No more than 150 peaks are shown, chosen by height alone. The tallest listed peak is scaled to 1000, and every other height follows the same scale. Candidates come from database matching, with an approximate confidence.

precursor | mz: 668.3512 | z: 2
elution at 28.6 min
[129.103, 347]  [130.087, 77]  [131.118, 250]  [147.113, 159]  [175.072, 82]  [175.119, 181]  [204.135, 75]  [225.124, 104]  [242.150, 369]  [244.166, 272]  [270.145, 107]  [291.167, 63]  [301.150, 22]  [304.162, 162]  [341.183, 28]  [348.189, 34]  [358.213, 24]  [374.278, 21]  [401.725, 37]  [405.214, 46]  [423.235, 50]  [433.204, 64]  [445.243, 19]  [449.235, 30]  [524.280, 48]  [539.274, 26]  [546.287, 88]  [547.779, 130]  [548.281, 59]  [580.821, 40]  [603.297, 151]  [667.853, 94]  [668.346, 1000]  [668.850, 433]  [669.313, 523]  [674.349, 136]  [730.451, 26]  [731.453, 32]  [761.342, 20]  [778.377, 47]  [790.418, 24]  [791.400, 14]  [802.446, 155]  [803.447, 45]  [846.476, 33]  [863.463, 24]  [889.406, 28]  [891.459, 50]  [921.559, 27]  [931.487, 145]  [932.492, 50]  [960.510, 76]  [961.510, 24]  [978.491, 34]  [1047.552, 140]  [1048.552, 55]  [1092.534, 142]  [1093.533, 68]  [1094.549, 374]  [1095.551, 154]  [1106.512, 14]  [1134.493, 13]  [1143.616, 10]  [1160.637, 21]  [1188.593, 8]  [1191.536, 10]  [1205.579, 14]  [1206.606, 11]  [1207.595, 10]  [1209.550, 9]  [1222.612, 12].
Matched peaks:
y1	175.12
y2	304.16
y3	433.20
y4	546.29
y5	674.35
y6	802.45
y6²⁺	401.73
y7	931.49
y8	1094.55
y8²⁺	547.78
y9	1222.61
b2	242.15
b3	405.21
b6	790.42
y9-NH3	1205.58
y9-NH3²⁺	603.30
b2-NH3	225.12
p²⁺	668.35
y8²⁺+i	548.28
p²⁺+i	668.85
y6+i	803.45
y7+i	932.49
y8+i	1095.55
Sequence: LQYEKQIEER
Confidence: confident, 99%
Modified residues: none
Molecular formula: C58H94N16O20
Calculated mass: 1334.6830 Da
Cleavages seen: 9 of 9
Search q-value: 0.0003
Protein: MAP7 domain-containing protein 2 (Map7d2, A2AG50)
Position in protein: 107-116
Organism: Mus musculus
Residues whose order the peaks leave open: none

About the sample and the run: The sample originates from Mus musculus. Recorded for this sample: material: nuclear extract; extract: GFP-trap immunoprecipitate. The peptides result from digestion with trypsin. The spectra come from Q Exactive HF-X, and fragmentation was by HCD.